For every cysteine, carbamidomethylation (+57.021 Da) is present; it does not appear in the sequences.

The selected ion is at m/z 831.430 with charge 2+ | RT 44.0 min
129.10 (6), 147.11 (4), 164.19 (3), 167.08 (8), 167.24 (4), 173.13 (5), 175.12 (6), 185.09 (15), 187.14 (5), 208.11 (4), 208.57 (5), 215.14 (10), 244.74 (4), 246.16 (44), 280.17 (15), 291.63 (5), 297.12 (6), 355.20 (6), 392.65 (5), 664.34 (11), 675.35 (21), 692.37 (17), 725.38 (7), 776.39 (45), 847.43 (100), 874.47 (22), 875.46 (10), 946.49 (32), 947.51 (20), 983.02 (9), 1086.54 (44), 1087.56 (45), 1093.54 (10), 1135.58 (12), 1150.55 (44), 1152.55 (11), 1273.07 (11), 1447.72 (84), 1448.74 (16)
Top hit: ITPSIGM[Oxidation]VATGSVADAR
Posterior probability: 0.99
Modified residues: oxidation on M7
Chemical formula: C69H120N20O25S
Intensity explained: 59%
Bonds covered: 9 of 16
Taxon: Candida albicans
Measured neutral mass: 1660.845 Da
Residues whose order the peaks leave open: I1-T2, P3-I5, G11-D15
Peaks accounted for:
| m/z | ion |
|---|---|
| 175.12 | y1+ |
| 246.16 | y2+ |
| 675.35 | y7+ |
| 776.39 | y8+ |
| 847.43 | y9+ |
| 946.49 | y10+ |
| 1093.54 | y11+ |
| 1150.55 | y12+ |
| 1447.72 | y15+ |
| 215.14 | b2+ |
| 187.14 | a2+ |
| 167.08 | int(PS-H2O) |
| 185.09 | int(PS) |
| 355.20 | int(PSIG) |

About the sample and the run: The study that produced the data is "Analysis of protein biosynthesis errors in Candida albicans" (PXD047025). Species of origin: Candida albicans. Conditions of this sample: strain: T0; genotype: wild type; material: cells; medium: YPD; time: exponential phase (OD 1.0-1.5). Enzyme used for proteolysis: trypsin. What were the spectra measured on? Q Exactive.